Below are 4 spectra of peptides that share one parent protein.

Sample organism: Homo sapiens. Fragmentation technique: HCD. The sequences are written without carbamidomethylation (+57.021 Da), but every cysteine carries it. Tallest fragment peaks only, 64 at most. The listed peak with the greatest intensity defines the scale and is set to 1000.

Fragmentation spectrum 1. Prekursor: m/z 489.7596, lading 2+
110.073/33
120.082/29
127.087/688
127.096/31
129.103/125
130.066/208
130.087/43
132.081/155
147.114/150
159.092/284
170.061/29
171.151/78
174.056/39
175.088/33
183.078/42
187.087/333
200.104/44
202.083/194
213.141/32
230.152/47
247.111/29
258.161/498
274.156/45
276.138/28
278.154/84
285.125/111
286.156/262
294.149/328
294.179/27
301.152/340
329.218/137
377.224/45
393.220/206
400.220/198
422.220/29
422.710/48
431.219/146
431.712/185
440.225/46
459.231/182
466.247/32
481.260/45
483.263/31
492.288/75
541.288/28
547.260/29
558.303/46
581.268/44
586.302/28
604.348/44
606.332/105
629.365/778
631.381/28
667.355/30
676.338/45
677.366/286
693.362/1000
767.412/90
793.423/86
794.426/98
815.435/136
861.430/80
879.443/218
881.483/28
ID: VWSNVVM(ox)K (99%)
Peak identities: y1-18 129.103, y1-17 130.087, y1 147.114, immonium W 159.092, int(SN) 202.083, y2-64 230.152, int(VM(ox)) 247.111, a2 258.161, y2-18 276.138, b2 286.156, y2 294.149, int(SNV) 301.152, y3-64 329.218, y3 393.220, int(SNVV) 400.220, y7-18^2 431.219, y7-17^2 431.712, y7^2 440.225, y4 492.288, a5 558.303, b5 586.302, y5 606.332, y6-64 629.365, b6-18 667.355, y6-17 676.338, y6 693.362, y7-18 861.430, y7 879.443

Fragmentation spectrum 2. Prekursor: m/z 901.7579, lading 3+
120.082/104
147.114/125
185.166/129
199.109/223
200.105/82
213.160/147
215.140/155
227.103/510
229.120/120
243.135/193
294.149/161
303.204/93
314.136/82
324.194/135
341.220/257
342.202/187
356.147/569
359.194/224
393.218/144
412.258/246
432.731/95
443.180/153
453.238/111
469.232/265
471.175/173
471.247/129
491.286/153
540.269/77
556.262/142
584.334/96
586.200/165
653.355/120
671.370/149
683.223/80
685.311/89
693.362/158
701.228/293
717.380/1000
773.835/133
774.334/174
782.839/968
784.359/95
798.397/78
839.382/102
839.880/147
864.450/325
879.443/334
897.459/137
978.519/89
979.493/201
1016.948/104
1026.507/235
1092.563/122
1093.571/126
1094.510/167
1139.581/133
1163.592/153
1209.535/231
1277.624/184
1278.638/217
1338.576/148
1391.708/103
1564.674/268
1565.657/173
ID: ELVELSPEELPEEDDDFPESTGVK (99%)
Peak identities: immonium F 120.082, y1 147.114, int(PE-28) 199.109, a2 215.140, int(PE) 227.103, int(VE) 229.120, b2 243.135, y3 303.204, int(SPE) 314.136, b3-18 324.194, b3 342.202, int(PEE) 356.147, y7^2 359.194, y8^2 432.731, int(SPEE) 443.180, b4-18 453.238, int(PEEL) 469.232, int(PEED) 471.175, b4 471.247, y5 491.286, b5 584.334, int(PEEDD) 586.200, b6-18 653.355, b6 671.370, int(PEEDDD) 701.228, y7 717.380, y14-18^2 773.835, y14-17^2 774.334, y14^2 782.839, y15^2 839.382, y15^2 iso1 839.880, y8 864.450, b8-18 879.443, b8 897.459, y18^2 1016.948, b9 1026.507, y10 1094.510, b10 1139.581, y11 1209.535, y12 1338.576, y14 1564.674
Apparently also in the isolation window: IVQALNANVWSNVVM(ox)K, charge 2, m/z 901.49; its peaks: b2 213.160, y2 294.149, b3 341.220, y3 393.218, b4 412.258, y6 693.362, y10 1163.592

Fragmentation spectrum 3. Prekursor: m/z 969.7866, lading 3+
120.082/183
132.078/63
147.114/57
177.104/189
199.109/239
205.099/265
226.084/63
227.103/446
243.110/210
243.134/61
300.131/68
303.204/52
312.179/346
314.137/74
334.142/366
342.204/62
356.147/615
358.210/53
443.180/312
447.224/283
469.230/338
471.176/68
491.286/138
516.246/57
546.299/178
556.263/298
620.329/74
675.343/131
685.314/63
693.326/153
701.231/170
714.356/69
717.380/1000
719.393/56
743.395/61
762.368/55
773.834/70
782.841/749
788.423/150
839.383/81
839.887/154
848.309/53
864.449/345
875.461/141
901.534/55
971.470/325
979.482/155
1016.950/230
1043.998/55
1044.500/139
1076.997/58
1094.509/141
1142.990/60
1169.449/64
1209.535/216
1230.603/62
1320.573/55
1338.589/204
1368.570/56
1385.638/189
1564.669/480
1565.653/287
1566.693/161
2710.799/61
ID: GFELVELSPEELPEEDDDFPESTGVK (99%)
Peak identities: immonium F 120.082, y1 147.114, a2 177.104, int(PE-28) 199.109, b2 205.099, int(PE) 227.103, int(EL) 243.134, y3 303.204, int(SPE) 314.137, b3 334.142, int(ELV) 342.204, int(PEE) 356.147, int(SPEE) 443.180, b4 447.224, int(PEEL) 469.230, int(PEED) 471.176, y5 491.286, b5 546.299, y6 620.329, b6 675.343, int(PEEDDD) 701.231, y7 717.380, y14-18^2 773.834, y14^2 782.841, b7 788.423, y15^2 839.383, y15^2 iso1 839.887, y8 864.449, b8 875.461, y9 979.482, y18^2 1016.950, y10 1094.509, y11 1209.535, b11 1230.603, y12-18 1320.573, y12 1338.589, y14 1564.669

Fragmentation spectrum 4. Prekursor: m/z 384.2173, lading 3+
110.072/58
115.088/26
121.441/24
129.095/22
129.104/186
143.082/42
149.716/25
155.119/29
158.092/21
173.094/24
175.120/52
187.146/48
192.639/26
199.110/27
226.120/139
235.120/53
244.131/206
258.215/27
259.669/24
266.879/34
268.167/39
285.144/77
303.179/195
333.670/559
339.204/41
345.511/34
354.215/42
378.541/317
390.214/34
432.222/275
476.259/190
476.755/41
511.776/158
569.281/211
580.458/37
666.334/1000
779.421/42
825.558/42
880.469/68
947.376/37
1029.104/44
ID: KAATLPHEQR (99%)
Peak identities: immonium H 110.072, int(AA-28) 115.088, int(AA) 143.082, y1-17 158.092, int(AT) 173.094, y1 175.120, int(AAT-18) 226.120, int(PH) 235.120, int(AAT) 244.131, y4^2 285.144, y2 303.179, y5^2 333.670, b4-18 354.215, precursor-17^3 378.541, y6^2 390.214, y3 432.222, y8^2 476.259, y9^2 511.776, y4 569.281, y5 666.334, y6 779.421, y7 880.469

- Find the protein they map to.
  Alpha- and gamma-adaptin-binding protein p34 (AAGAB, Q6PD74).

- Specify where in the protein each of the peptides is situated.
  GFELVELSPEELPEEDDDFPESTGVK (135-160), ELVELSPEELPEEDDDFPESTGVK (137-160), VWSNVVMK (170-177), KAATLPHEQR (275-284).

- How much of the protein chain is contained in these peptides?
  The coverage comes to 44 of 315 residues, or 14%.